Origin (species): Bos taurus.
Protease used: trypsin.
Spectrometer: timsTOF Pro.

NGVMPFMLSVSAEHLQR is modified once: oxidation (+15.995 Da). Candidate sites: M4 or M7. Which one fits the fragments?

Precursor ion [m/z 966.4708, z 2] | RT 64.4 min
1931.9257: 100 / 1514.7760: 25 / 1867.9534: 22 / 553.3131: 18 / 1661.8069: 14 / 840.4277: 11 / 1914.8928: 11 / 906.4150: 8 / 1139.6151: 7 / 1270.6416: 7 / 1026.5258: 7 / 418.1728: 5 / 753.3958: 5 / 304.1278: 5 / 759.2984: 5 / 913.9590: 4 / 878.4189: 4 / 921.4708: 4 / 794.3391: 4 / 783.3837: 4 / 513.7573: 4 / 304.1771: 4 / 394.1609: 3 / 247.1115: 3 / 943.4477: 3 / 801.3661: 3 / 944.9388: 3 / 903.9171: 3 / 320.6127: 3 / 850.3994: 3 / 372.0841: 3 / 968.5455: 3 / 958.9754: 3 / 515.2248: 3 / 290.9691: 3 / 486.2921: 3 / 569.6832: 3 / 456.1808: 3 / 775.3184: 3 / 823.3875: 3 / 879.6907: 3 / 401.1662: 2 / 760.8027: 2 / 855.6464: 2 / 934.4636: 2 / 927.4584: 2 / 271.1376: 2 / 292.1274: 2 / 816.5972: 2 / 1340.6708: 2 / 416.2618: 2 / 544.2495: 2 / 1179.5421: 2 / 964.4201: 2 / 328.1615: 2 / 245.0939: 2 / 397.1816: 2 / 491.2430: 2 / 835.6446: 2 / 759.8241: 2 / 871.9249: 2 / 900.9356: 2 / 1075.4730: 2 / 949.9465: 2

b_4+ at 418.1728, y_11+ at 1270.6416 and y_13+ at 1514.7760 can be explained by M4 but not by M7. The answer is M4, corresponding to NGVM(+15.99)PFMLSVSAEHLQR.

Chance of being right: 99%
Fragment assignments: 271.1376 b_3+ | 304.1278 internal GVM(+15.99) | 416.2618 y_3+ | 418.1728 b_4+ | 515.2248 b_5+ | 553.3131 y_4+ | 753.3958 y_6+ | 775.3184 b_7-H2O+ | 823.3875 y_7-NH3+ | 840.4277 y_7+ | 871.9249 y_15-H2O++ | 878.4189 a_8+ | 900.9356 y_16-NH3++ | 906.4150 b_8+ | 921.4708 y_8-H2O+ | 1026.5258 y_9+ | 1075.4730 b_10-NH3+ | 1139.6151 y_10+ | 1179.5421 b_11+ | 1270.6416 y_11+ | 1514.7760 y_13+ | 1661.8069 y_14+ | 1931.9257 precursor+